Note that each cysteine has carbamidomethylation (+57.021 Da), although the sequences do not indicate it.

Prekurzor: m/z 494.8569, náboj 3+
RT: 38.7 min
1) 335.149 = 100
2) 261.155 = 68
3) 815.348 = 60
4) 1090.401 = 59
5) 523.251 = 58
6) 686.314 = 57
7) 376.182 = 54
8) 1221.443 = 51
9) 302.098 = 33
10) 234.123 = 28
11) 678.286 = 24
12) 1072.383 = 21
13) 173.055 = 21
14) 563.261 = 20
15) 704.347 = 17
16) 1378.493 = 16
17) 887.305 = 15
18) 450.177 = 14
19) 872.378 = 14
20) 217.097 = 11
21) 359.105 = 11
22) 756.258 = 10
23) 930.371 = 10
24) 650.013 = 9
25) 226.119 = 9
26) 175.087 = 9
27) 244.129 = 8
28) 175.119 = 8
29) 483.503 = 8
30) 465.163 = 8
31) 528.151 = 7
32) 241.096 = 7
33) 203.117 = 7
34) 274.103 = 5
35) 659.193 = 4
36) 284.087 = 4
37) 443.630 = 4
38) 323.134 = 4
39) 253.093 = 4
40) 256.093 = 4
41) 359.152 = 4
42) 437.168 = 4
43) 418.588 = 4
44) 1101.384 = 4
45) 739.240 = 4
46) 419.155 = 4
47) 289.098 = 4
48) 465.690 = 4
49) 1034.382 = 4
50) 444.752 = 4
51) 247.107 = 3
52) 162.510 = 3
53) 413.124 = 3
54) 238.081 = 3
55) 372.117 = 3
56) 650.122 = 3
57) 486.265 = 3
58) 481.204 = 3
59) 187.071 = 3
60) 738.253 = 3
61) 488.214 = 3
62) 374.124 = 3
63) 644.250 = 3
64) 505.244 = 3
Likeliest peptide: NFMCDHDIDCR, probability 0.99
PTMs: only the fixed ones; Precursor error: +0.2 ppm; Intensity explained: 43%; Cleavages seen: 9 of 10; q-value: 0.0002
Peak labels: 175.119 = y1; 234.123 = a2; 253.093 = DH internal; 335.149 = y2; 413.124 = CDH internal; 450.177 = y3; 465.690 = y7++; 481.204 = DHDI internal; 528.151 = CDHD internal; 563.261 = y4; 678.286 = y5; 815.348 = y6; 930.371 = y7; 1072.383 = y8-H2O; 1090.401 = y8; 1221.443 = y9

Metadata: The sample material stems from Carassius carassius. Sample details: material: brain; extract: phosphopeptides (TiO2 enrichment). Protein cleavage by trypsin. Instrument | Q Exactive.